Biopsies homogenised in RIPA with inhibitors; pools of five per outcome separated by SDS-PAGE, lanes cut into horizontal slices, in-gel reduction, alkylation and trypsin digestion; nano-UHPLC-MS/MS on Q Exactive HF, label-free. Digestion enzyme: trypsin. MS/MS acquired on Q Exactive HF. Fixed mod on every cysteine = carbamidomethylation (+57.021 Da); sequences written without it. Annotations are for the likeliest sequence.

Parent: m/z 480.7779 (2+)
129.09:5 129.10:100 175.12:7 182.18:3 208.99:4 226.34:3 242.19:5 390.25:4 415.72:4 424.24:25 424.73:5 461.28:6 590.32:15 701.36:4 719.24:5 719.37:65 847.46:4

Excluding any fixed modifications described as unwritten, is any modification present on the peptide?
No reportable modification.

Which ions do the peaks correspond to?
175.12 -> y1, 242.19 -> b2, 390.25 -> y3, 415.72 -> y7-NH3++, 424.24 -> y7++, 461.28 -> y4, 590.32 -> y5, 701.36 -> y6-H2O, 719.37 -> y6, 847.46 -> y7

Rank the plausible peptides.
LKEEASKR (0.90)

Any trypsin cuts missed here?
It contains 2, located after K2 and K7.

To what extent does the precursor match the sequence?
The calculated m/z comes out at 480.7773, for an error of +1.3 ppm.

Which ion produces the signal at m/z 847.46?
m/z 847.46 represents y7, namely the last 7 residues (KEEASKR), charge 1+.

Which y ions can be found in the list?
y1, y3, y4, y5, y6 and y7.